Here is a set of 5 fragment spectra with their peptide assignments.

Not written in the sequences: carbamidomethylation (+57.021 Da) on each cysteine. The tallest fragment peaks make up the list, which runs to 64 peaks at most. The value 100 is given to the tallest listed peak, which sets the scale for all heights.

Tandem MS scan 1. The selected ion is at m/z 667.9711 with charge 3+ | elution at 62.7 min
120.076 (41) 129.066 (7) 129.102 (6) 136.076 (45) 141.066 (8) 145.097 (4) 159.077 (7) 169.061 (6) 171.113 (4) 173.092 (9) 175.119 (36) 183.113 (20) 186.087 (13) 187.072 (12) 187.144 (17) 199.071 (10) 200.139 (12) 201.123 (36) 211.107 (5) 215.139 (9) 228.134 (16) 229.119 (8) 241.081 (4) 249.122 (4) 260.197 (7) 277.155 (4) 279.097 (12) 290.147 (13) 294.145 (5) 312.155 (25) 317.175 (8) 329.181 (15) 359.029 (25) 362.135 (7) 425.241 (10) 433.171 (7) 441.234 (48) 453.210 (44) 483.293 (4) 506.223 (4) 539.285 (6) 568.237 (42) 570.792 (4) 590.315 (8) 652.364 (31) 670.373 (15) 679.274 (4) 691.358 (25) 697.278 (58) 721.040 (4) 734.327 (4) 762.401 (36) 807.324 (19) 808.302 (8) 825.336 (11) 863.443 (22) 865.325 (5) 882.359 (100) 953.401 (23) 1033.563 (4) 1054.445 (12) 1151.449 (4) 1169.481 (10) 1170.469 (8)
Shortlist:
1) EVTLNLYDTAGQEDYDR 99%
Calculated mass: 2000.8963 Da; Explained intensity: 67%; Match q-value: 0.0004
What each peak is:
129.066	internal AG
136.076	immonium Y
145.097	internal TA-CO
173.092	internal TA
175.119	y1+
186.087	internal GQ
187.144	internal TL-CO
200.139	internal LN-CO
201.123	a2+
211.107	b2-H2O+
215.139	internal TL
228.134	internal LN
229.119	b2+
277.155	internal LY
279.097	internal YD
290.147	y2+
312.155	b3-H2O+
329.181	internal TLN
425.241	b4-H2O+
433.171	y7-NH3++
453.210	y3+
506.223	internal NLYD
539.285	b5-H2O+
568.237	y4+
652.364	b6-H2O+
670.373	b6+
679.274	y5-H2O+
697.278	y5+
807.324	y6-H2O+
808.302	y6-NH3+
825.336	y6+
865.325	y7-NH3+
882.359	y7+
953.401	y8+
1054.445	y9+
1151.449	y10-H2O+
1169.481	y10+

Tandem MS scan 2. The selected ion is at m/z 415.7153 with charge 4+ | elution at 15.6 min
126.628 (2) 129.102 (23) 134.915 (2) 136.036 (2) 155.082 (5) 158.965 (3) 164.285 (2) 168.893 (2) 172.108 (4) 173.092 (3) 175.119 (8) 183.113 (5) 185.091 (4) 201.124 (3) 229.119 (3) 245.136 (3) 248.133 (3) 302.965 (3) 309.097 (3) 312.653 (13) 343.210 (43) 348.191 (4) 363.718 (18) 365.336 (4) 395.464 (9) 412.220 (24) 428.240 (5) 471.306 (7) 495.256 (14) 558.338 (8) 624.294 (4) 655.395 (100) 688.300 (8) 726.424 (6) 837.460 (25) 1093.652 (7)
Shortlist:
1) EKTAM[Oxidation]EVEAPSKPAR 99%
Calculated mass: 1658.8298 Da; Explained intensity: 71%; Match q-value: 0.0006; Protein: Uncharacterized protein C11orf98 (C11orf98, E9PRG8)
What each peak is:
155.082	internal TA-H2O
172.108	y3++
173.092	internal TA
175.119	y1+
185.091	internal PS
201.124	internal EV-CO
229.119	internal EV
343.210	y3+
363.718	y7++
412.220	b4-H2O+
428.240	y8++
471.306	y4+
558.338	y5+
655.395	y6+
688.300	b6-H2O+
726.424	y7+
837.460	y8-H2O+

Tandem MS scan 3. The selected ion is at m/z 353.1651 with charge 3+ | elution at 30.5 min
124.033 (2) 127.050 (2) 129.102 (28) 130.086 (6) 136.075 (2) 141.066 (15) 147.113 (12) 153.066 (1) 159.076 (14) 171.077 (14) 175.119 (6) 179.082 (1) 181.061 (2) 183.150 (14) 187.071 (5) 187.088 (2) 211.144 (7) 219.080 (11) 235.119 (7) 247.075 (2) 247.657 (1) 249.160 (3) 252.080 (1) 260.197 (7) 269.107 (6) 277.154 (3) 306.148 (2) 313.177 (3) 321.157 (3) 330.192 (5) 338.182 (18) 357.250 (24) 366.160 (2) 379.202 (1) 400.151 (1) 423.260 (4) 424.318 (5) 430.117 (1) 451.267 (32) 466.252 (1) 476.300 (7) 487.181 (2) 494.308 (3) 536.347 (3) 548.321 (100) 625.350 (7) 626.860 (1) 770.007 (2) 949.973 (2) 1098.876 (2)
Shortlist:
1) GEDMMHPLK 99%
Calculated mass: 1056.4732 Da; Explained intensity: 29%; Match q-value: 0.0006
What each peak is:
129.102	y1-H2O+
130.086	y1-NH3+
147.113	y1+
159.076	a2+
187.071	b2+
247.657	y4++
260.197	y2+
313.177	y5++
357.250	y3+
366.160	internal MHP
476.300	y4-H2O+
494.308	y4+
625.350	y5+

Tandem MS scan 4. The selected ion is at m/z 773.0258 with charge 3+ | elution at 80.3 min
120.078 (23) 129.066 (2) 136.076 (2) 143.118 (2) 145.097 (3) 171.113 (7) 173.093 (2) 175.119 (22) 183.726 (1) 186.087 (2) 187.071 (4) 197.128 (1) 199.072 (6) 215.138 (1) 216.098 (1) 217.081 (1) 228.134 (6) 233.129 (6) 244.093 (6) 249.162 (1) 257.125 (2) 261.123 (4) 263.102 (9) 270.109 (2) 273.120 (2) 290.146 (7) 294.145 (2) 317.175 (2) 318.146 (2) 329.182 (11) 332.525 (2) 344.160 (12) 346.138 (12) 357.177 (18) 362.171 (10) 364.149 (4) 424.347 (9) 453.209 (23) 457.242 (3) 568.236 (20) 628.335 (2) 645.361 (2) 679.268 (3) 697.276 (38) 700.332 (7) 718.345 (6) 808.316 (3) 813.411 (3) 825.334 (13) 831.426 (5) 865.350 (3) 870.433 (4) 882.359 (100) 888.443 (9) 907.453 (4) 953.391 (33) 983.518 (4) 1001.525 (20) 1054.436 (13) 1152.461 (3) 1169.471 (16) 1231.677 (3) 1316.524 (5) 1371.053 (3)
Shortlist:
1) IGGEPYTLGLFDTAGQEDYDR 99%
Calculated mass: 2316.0546 Da; Explained intensity: 88%; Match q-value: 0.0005
What each peak is:
129.066	internal AG
136.076	immonium Y
143.118	a2+
145.097	internal TA-CO
171.113	b2+
173.093	internal TA
175.119	y1+
186.087	internal GQ
187.071	internal GE
197.128	internal TL-H2O
199.072	internal DT-H2O
215.138	internal TL
217.081	internal DT
228.134	b3+
233.129	internal PY-CO
244.093	internal GGE
257.125	internal AGQ
261.123	internal PY
263.102	internal FD
273.120	y2-NH3+
290.146	y2+
329.182	a4+
344.160	internal PYT-H2O
346.138	internal FDT-H2O
357.177	b4+
362.171	internal PYT
364.149	internal FDT
453.209	y3+
568.236	y4+
645.361	internal PYTLGL
679.268	y5-H2O+
697.276	y5+
700.332	b7-H2O+
718.345	b7+
808.316	y6-NH3+
813.411	b8-H2O+
825.334	y6+
831.426	b8+
870.433	b9-H2O+
882.359	y7+
888.443	b9+
953.391	y8+
983.518	b10-H2O+
1001.525	b10+
1054.436	y9+
1169.471	y10+
1316.524	y11+

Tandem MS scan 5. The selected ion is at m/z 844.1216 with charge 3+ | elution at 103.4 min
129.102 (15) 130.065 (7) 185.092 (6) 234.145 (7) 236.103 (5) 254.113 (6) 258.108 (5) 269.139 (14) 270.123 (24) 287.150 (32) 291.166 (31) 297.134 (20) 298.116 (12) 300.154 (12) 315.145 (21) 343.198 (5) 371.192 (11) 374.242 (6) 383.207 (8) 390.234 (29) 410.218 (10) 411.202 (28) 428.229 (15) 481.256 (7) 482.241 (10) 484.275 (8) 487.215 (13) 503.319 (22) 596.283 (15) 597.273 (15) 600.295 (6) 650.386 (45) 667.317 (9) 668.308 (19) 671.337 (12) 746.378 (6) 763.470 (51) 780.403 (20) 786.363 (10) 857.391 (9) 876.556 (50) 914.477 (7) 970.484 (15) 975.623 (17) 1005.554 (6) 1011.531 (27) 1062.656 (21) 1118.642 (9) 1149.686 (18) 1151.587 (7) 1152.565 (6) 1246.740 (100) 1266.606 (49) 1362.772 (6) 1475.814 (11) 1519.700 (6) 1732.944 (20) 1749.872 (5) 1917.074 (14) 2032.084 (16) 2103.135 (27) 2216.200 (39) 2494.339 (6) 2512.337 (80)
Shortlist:
1) QWLADALKENDPSSVLLFLVGSK 99%
Calculated mass: 2529.3479 Da; Explained intensity: 75%; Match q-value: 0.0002; Protein: Ras-related protein Rab-34 (RAB34, Q9BZG1)
What each peak is:
129.102	y1-H2O+
185.092	internal PS
234.145	y2+
258.108	internal ADA
287.150	a2+
291.166	y3+
297.134	b2-H2O+
298.116	b2-NH3+
300.154	internal LAD
315.145	b2+
371.192	internal LADA
374.242	internal LLF
390.234	y4+
410.218	b3-H2O+
411.202	b3-NH3+
428.229	b3+
481.256	b4-H2O+
482.241	b4-NH3+
484.275	internal PSSVL
487.215	internal KEND
503.319	y5+
596.283	b5-H2O+
650.386	y6+
667.317	b6-H2O+
668.308	b6-NH3+
763.470	y7+
780.403	b7-H2O+
876.556	y8+
975.623	y9+
1062.656	y10+
1149.686	y11+
1151.587	b10-H2O+
1152.565	b10-NH3+
1246.740	y12+
1266.606	b11-H2O+
1475.814	y14+
1732.944	y16+
1749.872	b16-H2O+
1917.074	y18+
2032.084	y19+
2103.135	y20+
2216.200	y21+

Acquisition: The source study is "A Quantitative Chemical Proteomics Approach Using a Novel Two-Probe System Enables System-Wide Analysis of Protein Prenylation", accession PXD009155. Organisms in this study: Homo sapiens and Mus musculus. Digestion protease: trypsin. Tandem mass spectra were obtained on Q Exactive.